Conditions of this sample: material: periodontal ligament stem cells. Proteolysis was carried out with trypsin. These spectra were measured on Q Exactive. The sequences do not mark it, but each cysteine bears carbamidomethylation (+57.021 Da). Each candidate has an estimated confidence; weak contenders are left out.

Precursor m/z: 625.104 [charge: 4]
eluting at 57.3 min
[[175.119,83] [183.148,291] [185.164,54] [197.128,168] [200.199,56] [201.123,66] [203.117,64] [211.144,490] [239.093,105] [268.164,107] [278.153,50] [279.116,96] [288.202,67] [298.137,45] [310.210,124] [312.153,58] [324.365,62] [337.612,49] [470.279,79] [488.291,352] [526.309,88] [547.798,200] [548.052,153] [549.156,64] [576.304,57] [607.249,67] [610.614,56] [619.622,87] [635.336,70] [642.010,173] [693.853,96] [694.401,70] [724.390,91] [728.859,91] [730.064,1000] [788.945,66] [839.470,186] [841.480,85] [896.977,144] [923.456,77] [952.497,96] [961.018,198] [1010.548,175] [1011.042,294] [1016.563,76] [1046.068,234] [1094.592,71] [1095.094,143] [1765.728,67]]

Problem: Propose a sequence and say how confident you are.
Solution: {"LPVPAVQDTVNRYLESVKPLMK": "99%"}

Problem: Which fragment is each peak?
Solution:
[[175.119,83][none] [183.148,291][a2] [185.164,54][none] [197.128,168][internal PV] [200.199,56][none] [201.123,66][internal TV] [203.117,64][none] [211.144,490][b2] [239.093,105][none] [268.164,107][y7^3] [278.153,50][y2] [279.116,96][none] [288.202,67][none] [298.137,45][none] [310.210,124][b3] [312.153,58][none] [324.365,62][none] [337.612,49][none] [470.279,79][y4-H2O] [488.291,352][y4] [526.309,88][none] [547.798,200][y19^4] [548.052,153][y19^4 isotope] [549.156,64][none] [576.304,57][none] [607.249,67][none] [610.614,56][none] [619.622,87][none] [635.336,70][none] [642.010,173][none] [693.853,96][none] [694.401,70][none] [724.390,91][none] [728.859,91][none] [730.064,1000][y19^3] [788.945,66][y13^2] [839.470,186][y14^2] [841.480,85][none] [896.977,144][y15^2] [923.456,77][none] [952.497,96][y16-NH3^2] [961.018,198][y16^2] [1010.548,175][y17^2] [1011.042,294][y17^2 isotope] [1016.563,76][none] [1046.068,234][y18^2] [1094.592,71][y19^2] [1095.094,143][y19^2 isotope] [1765.728,67][none]]